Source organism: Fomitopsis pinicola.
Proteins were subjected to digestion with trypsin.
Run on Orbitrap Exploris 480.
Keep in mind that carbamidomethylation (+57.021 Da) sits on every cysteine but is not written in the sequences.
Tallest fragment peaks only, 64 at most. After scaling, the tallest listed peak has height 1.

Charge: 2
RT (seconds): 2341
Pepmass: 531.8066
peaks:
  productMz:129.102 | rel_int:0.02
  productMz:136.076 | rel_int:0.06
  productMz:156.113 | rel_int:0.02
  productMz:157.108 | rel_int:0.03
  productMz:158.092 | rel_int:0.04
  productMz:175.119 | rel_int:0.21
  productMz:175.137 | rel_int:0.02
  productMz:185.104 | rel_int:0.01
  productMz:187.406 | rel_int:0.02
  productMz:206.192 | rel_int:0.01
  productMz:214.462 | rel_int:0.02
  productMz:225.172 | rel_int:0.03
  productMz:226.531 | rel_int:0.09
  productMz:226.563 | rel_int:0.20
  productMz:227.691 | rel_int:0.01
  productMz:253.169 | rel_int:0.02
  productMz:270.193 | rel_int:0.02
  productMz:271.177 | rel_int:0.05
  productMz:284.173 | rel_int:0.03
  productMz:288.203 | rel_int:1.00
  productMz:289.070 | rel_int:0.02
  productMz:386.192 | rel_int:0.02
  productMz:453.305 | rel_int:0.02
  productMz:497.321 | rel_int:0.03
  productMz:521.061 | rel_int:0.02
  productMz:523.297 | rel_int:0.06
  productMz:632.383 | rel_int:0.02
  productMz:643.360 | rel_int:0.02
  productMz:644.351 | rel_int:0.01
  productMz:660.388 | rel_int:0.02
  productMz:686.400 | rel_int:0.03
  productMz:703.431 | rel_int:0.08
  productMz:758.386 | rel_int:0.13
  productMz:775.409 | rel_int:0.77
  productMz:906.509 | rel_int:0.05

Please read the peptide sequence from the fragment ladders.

Charge 2+ and m/z 531.8066 put the neutral mass of the precursor at 1061.599 Da.

y ladder from the C-terminus, baseline water + proton = 19.018:
y1 175.119: +156.101 = R
y2 288.203: +113.084 = L/I
y? 906.509: +618.306 = an unread stretch
Last y ion to MH+: 156.10 = R

b series, N-terminal end first, starting from the mass of a proton (1.007):
b2 270.193: +269.186 = possibly L/I + R
b4 497.321: +227.128 = possibly A + R, or L/I + N, or Q + V
b5 660.388: +163.067 = Y
b6 775.409: +115.021 = D
MH+ minus water minus the last b ion: 269.19 = possibly L/I + R

Joining the ladders at b 270.193 and y 906.509: 113.09 = L/I

Partial sequence: RL<gap 227.128>YDLR. L stands for leucine or isoleucine, which have the same mass.

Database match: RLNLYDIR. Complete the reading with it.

227.128 = NL (calculated 227.127)
The whole peptide comes to 1061.598 Da, against 1061.599 measured.

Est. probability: 99%
Fragment assignments: 136.076 (imm(Y)), 157.108 (y1-H2O+), 158.092 (y1-NH3+), 175.119 (y1+), 253.169 (b2-NH3+), 270.193 (b2+), 271.177 (y2-NH3+), 288.203 (y2+), 497.321 (b4+), 523.297 (prec-NH3++), 643.360 (b5-NH3+), 660.388 (b5+), 758.386 (b6-NH3+), 775.409 (b6+), 906.509 (y7+)